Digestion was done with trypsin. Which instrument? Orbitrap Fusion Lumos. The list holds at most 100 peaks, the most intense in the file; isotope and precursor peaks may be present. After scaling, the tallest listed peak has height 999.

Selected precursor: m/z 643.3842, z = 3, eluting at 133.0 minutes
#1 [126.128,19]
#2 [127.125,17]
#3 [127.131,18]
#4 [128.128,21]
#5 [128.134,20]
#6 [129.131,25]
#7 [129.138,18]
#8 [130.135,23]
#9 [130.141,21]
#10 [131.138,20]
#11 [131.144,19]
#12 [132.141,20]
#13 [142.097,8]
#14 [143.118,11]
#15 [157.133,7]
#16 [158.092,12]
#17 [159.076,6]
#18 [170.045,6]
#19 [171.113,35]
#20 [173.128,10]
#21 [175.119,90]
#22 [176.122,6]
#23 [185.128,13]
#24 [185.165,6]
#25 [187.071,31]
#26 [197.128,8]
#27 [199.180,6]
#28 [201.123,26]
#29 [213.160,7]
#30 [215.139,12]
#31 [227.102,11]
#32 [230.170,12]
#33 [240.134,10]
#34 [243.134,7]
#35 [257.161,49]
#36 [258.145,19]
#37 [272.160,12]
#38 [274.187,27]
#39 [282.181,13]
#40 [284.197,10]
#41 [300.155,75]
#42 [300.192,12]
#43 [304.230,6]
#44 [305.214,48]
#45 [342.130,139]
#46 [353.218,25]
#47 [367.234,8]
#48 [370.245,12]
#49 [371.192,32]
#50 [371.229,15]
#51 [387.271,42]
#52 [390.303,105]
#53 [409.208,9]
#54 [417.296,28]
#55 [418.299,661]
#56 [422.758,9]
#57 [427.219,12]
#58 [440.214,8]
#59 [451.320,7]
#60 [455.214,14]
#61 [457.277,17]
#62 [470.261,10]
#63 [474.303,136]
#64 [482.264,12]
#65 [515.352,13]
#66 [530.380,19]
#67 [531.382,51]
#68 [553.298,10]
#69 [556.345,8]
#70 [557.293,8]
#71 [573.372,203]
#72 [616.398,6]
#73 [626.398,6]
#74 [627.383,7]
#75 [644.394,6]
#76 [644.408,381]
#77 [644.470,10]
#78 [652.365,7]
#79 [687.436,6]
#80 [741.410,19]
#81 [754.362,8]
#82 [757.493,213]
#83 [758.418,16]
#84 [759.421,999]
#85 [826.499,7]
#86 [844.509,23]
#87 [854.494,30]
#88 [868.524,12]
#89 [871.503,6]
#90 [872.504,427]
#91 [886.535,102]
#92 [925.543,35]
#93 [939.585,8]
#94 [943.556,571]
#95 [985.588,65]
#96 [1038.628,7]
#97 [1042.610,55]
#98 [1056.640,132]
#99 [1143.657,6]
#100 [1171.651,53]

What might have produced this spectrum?
1. [TMTpro]-IPEDILGEIAVSIVR, 99%

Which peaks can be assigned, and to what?
126.128 is reporter ion, 127.125 is reporter ion, 127.131 is reporter ion, 128.128 is reporter ion, 128.134 is reporter ion, 129.131 is reporter ion, 129.138 is reporter ion, 130.135 is reporter ion, 130.141 is reporter ion, 131.138 is reporter ion, 131.144 is reporter ion, 132.141 is reporter ion, 143.118 is int LG-CO, 157.133 is int IA-CO, 158.092 is y1-NH3, 159.076 is int GE-CO, 171.113 is int LG, 173.128 is int SI-CO, 175.119 is y1, 176.122 is y1 M+1, 185.128 is int IA, 185.165 is int IV-CO, 187.071 is int GE, 201.123 is int SI, 213.160 is int IV, 215.139 is int EI-CO, 227.102 is int PE, 240.134 is int AVS-H2O, 243.134 is int EI, 257.161 is y2-NH3, 258.145 is int AVS, 274.187 is y2, 282.181 is int VSI-H2O, 284.197 is int ILG, 300.155 is int LGE, 300.192 is int VSI, 305.214 is tag ion, 342.130 is int PED, 370.245 is y3-NH3, 371.192 is int GEIA, 371.229 is int IAVS, 387.271 is y3, 390.303 is a1, 418.299 is b1, 455.214 is int PEDI, 457.277 is y4-NH3, 474.303 is y4, 515.352 is b2, 556.345 is y5-NH3, 573.372 is y5, 616.398 is a3, 626.398 is y6-H2O, 627.383 is y6-NH3, 741.410 is b4-H2O, 757.493 is y7, 759.421 is b4, 844.509 is a5, 854.494 is b5-H2O, 868.524 is y8-H2O, 872.504 is b5, 886.535 is y8, 925.543 is y9-H2O, 943.556 is y9, 985.588 is b6, 1038.628 is y10-H2O, 1042.610 is b7, 1056.640 is y10, 1143.657 is a8, 1171.651 is b8

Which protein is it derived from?
Dual specificity mitogen-activated protein kinase kinase 3 (Map2k3, O09110), residues 161 to 175.